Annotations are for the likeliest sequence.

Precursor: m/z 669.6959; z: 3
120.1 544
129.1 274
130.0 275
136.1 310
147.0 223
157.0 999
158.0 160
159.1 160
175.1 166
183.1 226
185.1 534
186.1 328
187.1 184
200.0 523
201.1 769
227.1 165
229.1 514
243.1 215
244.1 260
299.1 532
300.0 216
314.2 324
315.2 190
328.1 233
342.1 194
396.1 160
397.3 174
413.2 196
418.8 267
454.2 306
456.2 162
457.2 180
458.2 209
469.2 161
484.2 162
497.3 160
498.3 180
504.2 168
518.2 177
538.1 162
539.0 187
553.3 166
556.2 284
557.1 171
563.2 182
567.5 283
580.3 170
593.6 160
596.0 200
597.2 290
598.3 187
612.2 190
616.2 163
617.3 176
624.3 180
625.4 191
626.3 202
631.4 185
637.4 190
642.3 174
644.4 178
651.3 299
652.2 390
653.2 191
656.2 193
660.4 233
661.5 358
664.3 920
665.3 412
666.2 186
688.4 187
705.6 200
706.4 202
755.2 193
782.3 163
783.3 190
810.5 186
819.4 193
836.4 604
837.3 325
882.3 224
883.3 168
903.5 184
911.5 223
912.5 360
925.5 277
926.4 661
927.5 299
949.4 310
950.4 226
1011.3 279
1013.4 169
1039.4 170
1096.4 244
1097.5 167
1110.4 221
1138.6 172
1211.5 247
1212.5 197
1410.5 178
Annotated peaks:
m/z 120.1: imm(F)
m/z 130.0: y1-NH3
m/z 147.0: y1
m/z 157.0: a2
m/z 185.1: b2
m/z 243.1: y2-NH3
m/z 397.3: y3
m/z 418.8: y7^2+
m/z 454.2: y4
m/z 456.2: b9^2+
m/z 498.3: b5
m/z 580.3: b6-NH3
m/z 597.2: b6
m/z 651.3: b7-NH3
m/z 664.3: y6
m/z 665.3: y6 iso1
m/z 755.2: y13^2+
m/z 819.4: y14^2+ or y7-NH3
m/z 836.4: y7
m/z 837.3: y7 iso1
m/z 911.5: b9
m/z 949.4: y8
m/z 950.4: y8 iso1
m/z 1096.4: y9
m/z 1097.5: y9 iso1
m/z 1211.5: y10
m/z 1212.5: y10 iso1
m/z 1410.5: y12
Leading candidate: AIANQVAQDFLD[Carbamidomethyl]PLGHLK 75%

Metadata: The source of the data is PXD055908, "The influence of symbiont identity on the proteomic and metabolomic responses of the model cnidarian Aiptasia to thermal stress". The sample is from Exaiptasia diaphana. Peptides were produced with trypsin as the protease. These are HCD spectra acquired on Orbitrap Fusion Lumos. Fragments were measured at unit resolution, so match them within 0.5 m/z.